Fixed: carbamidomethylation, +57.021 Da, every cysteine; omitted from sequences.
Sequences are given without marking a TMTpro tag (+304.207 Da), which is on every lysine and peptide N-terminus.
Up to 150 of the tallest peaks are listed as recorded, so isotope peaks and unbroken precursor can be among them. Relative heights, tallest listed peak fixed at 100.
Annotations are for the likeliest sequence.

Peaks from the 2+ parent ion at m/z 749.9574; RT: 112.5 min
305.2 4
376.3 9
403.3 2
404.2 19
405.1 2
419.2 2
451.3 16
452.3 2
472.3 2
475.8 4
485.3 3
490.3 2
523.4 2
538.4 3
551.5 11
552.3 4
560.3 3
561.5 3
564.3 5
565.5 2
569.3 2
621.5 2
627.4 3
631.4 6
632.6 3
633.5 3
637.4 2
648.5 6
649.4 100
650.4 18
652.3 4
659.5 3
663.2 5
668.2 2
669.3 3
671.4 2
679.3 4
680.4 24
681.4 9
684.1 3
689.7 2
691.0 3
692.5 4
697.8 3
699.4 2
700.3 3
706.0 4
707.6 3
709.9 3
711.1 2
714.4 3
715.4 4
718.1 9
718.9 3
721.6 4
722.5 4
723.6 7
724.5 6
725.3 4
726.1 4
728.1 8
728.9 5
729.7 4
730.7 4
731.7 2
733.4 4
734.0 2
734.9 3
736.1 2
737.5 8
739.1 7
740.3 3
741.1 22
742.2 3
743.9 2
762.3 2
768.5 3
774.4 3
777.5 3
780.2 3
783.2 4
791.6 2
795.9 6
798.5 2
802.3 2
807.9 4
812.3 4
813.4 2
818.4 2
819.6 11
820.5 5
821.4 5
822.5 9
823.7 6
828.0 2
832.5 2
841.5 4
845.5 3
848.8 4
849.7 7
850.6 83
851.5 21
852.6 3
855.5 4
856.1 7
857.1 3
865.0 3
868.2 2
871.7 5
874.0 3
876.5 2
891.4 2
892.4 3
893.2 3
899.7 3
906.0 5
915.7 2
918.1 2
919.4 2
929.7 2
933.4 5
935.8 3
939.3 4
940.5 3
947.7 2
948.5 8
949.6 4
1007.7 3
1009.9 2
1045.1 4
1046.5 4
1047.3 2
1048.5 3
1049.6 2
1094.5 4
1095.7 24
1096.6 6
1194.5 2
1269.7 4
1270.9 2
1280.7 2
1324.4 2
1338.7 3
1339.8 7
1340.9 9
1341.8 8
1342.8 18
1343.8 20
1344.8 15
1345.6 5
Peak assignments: [(649.4, "y3"), (850.6, "b5"), (680.4, "b3"), (1095.7, "y7"), (741.1, "precursor-18^2"), (851.5, "b5 iso1"), (404.2, "b1"), (650.4, "y3 iso1"), (451.3, "y1"), (551.5, "b2"), (819.6, "y5"), (681.4, "b3 iso1"), (822.5, "a5"), (376.3, "a1"), (948.5, "y6"), (1096.6, "y7 iso1"), (631.4, "y3-18"), (820.5, "y5 iso1"), (733.4, "b4-18"), (949.6, "y6 iso1"), (632.6, "y3-18 iso1"), (452.3, "y1 iso1"), (832.5, "b5-18"), (523.4, "a2"), (405.1, "b1 iso1")]
Ranking:
- VFEAVPTK	0.98
Mods: only the fixed ones | Molecular formula: C58[13C]14H117N11[15N]4O18 | Error: -3.3 ppm | Matched intensity: 47% | Backbone bonds with an ion: 5 of 7 | Species: Homo sapiens

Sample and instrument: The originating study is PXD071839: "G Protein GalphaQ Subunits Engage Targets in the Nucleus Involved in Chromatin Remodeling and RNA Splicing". Organism of origin: Homo sapiens. Proximity labeling screen to identify signaling partners of the G protein alpha subunit Galphaq in HEK293A cells using TurboID fused to wild-type or constitutively active (Q209L) Galphaq, with a plasma membrane-targeted TurboID-CaaX as a non-specific control, each in triplicate. Biotinylated proteins were captured by streptavidin and quantified by TMT10plex multiplexed LC-MS/MS. Conditions of this sample: strain: HEK293A; material: cells; extract: streptavidin pulldown of biotinylated proteins; multiplexed conditions: Galphaq(Q209L)-TurboID, Galphaq(wild type)-TurboID, TurboID-CaaX control. Digestion enzyme: trypsin. Which instrument and fragmentation? Orbitrap Fusion and CID. The fragment scans are low resolution (about ±0.5 m/z).